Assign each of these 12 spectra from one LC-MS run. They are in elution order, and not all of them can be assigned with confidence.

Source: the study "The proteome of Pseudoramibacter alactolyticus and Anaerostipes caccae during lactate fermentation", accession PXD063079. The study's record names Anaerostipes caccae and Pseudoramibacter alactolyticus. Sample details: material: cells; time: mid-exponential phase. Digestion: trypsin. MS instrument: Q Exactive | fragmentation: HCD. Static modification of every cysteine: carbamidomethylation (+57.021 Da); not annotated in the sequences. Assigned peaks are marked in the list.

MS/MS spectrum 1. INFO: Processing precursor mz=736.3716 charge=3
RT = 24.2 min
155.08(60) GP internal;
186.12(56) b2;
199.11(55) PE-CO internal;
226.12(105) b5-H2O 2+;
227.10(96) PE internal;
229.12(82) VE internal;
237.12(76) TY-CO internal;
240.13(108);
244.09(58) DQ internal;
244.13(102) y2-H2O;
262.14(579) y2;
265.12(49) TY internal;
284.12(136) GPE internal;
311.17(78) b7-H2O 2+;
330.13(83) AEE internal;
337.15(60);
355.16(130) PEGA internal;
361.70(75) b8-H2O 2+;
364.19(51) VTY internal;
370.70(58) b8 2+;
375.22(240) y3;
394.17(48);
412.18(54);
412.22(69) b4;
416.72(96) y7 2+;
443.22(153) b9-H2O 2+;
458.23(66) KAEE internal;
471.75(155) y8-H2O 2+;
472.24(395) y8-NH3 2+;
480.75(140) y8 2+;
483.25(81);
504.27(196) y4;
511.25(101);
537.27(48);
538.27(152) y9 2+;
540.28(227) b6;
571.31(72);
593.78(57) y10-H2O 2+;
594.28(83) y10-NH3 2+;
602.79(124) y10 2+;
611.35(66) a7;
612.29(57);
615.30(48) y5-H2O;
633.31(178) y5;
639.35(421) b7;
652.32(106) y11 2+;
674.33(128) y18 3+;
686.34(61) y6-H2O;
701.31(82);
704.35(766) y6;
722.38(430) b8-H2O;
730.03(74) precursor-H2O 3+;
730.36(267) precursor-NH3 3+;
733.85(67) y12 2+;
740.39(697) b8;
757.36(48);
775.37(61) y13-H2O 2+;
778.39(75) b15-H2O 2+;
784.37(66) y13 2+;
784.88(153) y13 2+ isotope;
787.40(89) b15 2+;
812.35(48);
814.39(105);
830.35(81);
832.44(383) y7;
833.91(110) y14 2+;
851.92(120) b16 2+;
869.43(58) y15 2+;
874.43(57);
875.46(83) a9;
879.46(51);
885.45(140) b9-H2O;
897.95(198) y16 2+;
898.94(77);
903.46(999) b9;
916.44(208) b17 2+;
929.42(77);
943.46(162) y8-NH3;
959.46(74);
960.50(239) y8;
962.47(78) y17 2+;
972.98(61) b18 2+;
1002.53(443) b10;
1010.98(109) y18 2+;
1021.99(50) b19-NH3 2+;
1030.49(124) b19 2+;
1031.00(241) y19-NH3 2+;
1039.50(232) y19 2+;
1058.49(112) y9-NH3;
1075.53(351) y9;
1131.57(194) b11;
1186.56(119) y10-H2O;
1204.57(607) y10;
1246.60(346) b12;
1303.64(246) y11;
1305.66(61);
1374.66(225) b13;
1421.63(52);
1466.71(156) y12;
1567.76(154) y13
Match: KGPEGAVTYVEDQKAEEIDK via the M+1 peak - confident
Modified residues: none | Backbone bonds with an ion: 19 of 19 | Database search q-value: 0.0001 | Precursor neutral mass: 2206.093 Da (M+1 peak)

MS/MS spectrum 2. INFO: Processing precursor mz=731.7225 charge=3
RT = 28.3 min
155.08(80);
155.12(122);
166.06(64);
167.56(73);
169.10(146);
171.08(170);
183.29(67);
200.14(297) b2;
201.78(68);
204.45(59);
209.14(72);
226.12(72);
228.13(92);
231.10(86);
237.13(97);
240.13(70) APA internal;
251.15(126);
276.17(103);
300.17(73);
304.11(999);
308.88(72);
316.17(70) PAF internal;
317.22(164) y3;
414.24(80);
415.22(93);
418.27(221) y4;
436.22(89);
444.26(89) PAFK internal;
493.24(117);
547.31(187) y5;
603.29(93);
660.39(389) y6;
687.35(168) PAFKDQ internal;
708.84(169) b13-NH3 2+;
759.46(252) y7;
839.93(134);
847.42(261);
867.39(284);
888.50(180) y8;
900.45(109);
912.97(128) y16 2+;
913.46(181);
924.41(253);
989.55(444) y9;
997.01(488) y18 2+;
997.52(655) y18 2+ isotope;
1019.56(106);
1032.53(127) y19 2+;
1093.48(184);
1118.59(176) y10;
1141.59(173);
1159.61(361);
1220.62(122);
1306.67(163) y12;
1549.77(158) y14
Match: KAPAFKDQSTETEVLETGIK via the M+1 peak - confident
Modified residues: none | Backbone bonds with an ion: 13 of 19 | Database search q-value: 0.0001 | Precursor neutral mass: 2192.146 Da (M+1 peak)

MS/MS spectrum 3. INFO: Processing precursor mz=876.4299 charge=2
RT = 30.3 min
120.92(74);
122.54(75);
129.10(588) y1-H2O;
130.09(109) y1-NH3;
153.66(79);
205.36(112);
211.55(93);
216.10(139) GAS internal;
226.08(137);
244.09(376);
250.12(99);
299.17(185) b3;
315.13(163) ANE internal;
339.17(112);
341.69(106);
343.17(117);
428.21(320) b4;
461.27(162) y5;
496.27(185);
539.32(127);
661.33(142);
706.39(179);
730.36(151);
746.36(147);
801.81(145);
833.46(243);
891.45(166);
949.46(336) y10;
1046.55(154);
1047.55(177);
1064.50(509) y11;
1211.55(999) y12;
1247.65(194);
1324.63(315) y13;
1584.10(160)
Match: LANEIFDASN(deam)NTGASVK - tentative; alternatively LANEIFDASNN(deam)TGASVK - doubtful
Precursor neutral mass: 1750.845 Da

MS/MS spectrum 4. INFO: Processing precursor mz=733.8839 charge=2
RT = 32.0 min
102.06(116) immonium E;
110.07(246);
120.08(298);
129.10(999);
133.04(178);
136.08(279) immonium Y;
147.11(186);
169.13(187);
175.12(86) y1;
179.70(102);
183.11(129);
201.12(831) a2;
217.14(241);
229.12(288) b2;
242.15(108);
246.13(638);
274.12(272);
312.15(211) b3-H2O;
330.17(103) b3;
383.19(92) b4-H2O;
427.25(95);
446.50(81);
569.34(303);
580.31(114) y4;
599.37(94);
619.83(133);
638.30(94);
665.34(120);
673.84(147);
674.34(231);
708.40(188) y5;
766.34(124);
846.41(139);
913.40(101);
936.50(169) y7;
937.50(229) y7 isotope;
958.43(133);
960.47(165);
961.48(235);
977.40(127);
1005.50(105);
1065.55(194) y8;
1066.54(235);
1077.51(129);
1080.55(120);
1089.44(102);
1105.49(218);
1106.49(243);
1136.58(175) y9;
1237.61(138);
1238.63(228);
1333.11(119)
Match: DITAEEVKEIYR via the M+1 peak - confident
Modified residues: none | Backbone bonds with an ion: 7 of 11 | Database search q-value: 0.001 | Precursor neutral mass: 1465.753 Da (M+1 peak)

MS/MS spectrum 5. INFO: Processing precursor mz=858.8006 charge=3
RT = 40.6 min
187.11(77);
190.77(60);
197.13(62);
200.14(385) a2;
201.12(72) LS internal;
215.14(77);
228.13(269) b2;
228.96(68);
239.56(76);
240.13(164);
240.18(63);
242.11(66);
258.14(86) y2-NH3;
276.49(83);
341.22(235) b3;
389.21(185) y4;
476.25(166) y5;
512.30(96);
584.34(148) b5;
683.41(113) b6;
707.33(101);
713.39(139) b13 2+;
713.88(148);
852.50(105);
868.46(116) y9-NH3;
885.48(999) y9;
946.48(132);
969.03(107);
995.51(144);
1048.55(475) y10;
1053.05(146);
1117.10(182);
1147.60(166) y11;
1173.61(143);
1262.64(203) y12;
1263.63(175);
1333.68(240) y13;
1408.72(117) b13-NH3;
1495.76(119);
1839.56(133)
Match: NLLKDVGLEEKADVYPAQLSGGQK via the M+2 peak - fairly confident
Modified residues: none | Backbone bonds with an ion: 11 of 23 | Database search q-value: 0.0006 | Precursor neutral mass: 2573.380 Da (M+2 peak)

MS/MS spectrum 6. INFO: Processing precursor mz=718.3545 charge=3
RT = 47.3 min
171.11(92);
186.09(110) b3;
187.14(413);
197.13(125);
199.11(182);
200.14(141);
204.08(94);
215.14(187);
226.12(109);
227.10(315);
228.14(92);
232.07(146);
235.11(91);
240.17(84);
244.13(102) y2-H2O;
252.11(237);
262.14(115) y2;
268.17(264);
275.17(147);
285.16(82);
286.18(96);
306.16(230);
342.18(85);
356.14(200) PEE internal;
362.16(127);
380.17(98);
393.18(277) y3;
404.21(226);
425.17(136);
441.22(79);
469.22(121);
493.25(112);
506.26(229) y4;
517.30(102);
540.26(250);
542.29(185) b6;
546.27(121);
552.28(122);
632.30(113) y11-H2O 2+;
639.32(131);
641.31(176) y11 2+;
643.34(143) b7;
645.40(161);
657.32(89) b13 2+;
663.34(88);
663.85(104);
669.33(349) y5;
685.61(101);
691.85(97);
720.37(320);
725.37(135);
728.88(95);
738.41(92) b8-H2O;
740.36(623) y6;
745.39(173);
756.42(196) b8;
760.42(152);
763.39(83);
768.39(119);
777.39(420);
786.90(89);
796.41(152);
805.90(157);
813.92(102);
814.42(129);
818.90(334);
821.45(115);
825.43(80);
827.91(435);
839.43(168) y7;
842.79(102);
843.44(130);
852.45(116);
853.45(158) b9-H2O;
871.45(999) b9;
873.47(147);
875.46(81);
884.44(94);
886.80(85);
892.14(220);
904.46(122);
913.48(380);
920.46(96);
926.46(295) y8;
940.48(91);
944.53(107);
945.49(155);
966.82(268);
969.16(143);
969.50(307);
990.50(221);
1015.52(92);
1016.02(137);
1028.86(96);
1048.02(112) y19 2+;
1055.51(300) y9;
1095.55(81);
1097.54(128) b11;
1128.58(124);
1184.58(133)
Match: GAGEKVTLDPEESVAYIMDK via the M+1 peak - confident
Modified residues: none | Backbone bonds with an ion: 14 of 19 | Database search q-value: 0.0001 | Precursor neutral mass: 2152.042 Da (M+1 peak)

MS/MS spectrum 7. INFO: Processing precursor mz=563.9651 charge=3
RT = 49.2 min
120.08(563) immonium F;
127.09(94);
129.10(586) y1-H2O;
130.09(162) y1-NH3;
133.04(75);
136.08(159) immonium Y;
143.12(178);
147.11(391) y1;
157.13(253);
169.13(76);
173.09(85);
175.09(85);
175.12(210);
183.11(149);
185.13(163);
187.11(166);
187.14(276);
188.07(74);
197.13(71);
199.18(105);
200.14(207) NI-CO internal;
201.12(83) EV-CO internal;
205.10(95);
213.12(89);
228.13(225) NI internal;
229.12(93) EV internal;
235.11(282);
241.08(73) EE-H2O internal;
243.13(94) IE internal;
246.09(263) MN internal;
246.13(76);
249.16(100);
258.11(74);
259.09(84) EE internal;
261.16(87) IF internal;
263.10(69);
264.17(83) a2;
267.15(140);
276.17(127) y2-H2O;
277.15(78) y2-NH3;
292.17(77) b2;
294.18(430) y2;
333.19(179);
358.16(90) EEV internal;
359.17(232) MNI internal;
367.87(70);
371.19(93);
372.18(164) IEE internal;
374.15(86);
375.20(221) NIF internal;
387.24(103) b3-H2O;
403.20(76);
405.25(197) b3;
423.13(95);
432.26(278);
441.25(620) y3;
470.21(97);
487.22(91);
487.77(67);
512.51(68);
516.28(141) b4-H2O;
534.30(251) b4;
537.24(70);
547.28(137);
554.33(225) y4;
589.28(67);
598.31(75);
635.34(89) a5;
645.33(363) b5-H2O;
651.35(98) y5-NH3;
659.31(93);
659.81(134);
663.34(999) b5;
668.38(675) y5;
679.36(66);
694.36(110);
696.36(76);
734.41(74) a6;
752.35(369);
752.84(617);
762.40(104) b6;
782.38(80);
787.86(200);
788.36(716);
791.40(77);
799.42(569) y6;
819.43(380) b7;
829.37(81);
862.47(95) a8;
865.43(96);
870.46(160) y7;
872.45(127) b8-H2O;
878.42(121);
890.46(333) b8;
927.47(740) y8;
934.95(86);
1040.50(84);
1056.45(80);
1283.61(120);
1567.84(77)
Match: KYIEEVGAMNIFFK via the M+1 peak - confident
Modified residues: none | Backbone bonds with an ion: 12 of 13 | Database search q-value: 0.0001 | Precursor neutral mass: 1688.873 Da (M+1 peak)

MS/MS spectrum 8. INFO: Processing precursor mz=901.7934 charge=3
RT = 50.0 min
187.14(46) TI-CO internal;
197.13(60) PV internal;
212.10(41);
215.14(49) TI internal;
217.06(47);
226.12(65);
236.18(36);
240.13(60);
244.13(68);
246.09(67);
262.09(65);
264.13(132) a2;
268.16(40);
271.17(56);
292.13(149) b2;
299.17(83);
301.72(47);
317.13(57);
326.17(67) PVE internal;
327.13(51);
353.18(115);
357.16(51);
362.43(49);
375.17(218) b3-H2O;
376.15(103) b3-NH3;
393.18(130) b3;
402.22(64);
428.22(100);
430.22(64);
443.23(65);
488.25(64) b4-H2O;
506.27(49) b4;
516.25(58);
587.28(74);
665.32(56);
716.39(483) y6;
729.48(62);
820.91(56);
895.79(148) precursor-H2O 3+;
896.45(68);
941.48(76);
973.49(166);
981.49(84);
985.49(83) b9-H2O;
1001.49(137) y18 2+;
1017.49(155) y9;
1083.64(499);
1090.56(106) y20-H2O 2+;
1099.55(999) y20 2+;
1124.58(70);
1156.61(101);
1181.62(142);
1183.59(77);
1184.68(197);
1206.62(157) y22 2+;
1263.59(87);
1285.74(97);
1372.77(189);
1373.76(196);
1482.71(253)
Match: QYTIPVETALEAVRN(deam)GEDPELTTR - fairly confident
Modified residues: deamidation on N15 | Precursor mass error: +6.8 ppm | Backbone bonds with an ion: 6 of 23 | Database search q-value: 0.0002 | Precursor neutral mass: 2702.358 Da

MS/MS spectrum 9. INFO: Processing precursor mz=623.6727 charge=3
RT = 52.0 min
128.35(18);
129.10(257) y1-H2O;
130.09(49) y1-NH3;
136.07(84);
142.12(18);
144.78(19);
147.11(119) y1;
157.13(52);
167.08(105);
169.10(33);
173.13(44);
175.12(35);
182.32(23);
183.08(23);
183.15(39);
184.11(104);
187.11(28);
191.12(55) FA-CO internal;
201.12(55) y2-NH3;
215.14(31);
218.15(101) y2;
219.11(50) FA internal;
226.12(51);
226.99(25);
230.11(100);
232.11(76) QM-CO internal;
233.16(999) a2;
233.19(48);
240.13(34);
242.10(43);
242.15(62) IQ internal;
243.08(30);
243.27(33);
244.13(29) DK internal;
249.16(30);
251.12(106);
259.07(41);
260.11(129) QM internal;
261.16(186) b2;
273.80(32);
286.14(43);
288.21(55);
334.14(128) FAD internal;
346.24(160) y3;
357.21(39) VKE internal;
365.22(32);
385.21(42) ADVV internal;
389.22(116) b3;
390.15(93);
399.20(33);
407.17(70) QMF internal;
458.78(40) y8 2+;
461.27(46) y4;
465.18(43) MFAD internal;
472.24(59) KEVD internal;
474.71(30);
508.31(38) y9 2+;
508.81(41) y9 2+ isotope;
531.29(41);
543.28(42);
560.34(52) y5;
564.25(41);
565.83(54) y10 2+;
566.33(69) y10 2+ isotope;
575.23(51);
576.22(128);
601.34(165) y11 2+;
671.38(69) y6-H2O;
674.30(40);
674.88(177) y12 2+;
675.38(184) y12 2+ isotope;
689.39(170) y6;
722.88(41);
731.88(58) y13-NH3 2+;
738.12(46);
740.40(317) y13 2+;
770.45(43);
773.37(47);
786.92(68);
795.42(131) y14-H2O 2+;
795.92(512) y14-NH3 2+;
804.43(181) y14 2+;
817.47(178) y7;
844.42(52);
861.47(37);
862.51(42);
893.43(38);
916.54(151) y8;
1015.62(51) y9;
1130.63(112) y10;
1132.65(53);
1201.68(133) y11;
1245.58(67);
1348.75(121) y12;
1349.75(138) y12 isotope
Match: FIQMFADVVKEVDKAK via the M+1 peak - confident
Modified residues: none | Backbone bonds with an ion: 14 of 15 | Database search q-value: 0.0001 | Precursor neutral mass: 1867.996 Da (M+1 peak)

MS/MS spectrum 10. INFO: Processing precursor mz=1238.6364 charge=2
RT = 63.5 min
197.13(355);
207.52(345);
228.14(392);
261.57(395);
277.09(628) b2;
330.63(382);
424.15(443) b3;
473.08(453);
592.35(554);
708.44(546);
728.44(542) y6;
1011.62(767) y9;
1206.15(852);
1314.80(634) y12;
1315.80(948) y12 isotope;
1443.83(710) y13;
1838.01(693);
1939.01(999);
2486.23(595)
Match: M(ox)EFITYETEGFVGILTINRPK via the M+2 peak - fairly confident
Modified residues: oxidation on M1 | Backbone bonds with an ion: 6 of 20 | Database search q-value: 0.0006 | Precursor neutral mass: 2475.258 Da (M+2 peak)

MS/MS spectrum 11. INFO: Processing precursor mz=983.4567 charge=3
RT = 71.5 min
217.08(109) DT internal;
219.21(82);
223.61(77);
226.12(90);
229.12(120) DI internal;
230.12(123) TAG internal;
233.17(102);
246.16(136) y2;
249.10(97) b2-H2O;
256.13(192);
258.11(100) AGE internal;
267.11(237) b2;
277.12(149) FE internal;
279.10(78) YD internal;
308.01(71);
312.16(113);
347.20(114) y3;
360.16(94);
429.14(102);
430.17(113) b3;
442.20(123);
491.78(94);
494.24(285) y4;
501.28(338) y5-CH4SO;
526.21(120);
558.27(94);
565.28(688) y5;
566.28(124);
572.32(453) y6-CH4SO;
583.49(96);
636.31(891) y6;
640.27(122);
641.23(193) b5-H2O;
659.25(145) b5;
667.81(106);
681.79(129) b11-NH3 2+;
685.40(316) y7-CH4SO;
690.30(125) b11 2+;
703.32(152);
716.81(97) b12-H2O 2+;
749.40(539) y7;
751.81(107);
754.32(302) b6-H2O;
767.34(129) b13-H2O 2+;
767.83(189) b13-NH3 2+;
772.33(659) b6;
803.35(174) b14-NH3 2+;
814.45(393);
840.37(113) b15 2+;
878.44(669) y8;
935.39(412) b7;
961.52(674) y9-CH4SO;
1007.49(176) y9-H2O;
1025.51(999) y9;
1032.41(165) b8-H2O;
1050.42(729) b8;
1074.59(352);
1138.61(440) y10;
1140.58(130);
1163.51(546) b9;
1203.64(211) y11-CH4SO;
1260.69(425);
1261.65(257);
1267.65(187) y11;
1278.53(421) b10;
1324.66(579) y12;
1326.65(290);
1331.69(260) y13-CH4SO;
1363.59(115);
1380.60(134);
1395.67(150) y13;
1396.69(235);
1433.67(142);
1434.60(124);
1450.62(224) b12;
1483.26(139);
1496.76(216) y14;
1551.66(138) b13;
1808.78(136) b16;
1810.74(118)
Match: EHYDNIYDIDTATAGELFELAAM(ox)TAR via the M+2 peak - confident
Modified residues: oxidation on M23 | Backbone bonds with an ion: 22 of 25 | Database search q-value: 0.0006 | Precursor neutral mass: 2947.348 Da (M+2 peak)

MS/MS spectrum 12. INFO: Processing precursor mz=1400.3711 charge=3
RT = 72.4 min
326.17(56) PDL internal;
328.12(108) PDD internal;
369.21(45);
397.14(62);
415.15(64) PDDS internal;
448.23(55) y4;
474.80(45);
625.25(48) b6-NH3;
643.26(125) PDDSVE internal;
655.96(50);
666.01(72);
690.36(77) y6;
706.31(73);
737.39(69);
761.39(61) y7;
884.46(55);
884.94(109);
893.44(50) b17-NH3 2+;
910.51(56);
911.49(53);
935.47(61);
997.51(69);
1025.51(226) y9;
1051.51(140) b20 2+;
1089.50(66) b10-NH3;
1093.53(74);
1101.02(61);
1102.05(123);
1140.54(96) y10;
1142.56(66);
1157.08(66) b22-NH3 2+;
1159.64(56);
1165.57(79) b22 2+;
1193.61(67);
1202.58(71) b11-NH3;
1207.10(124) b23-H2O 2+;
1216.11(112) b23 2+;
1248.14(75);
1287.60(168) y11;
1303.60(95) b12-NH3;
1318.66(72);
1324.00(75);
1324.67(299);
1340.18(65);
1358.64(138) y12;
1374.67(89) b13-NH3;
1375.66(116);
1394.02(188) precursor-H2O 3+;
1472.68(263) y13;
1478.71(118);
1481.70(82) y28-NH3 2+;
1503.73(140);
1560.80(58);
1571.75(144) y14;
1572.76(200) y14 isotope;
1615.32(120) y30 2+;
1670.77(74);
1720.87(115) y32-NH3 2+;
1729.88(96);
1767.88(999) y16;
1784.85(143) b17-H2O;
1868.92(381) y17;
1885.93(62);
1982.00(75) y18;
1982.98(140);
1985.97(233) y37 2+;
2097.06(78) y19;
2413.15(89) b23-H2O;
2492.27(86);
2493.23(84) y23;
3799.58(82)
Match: QVPDDSVEVHLTAEGKPDLAN(deam)ITPVVNAFDTYALEMAAR via the M+1 peak - fairly confident
Modified residues: deamidation on N21 | Backbone bonds with an ion: 16 of 38 | Precursor neutral mass: 4198.091 Da (M+1 peak)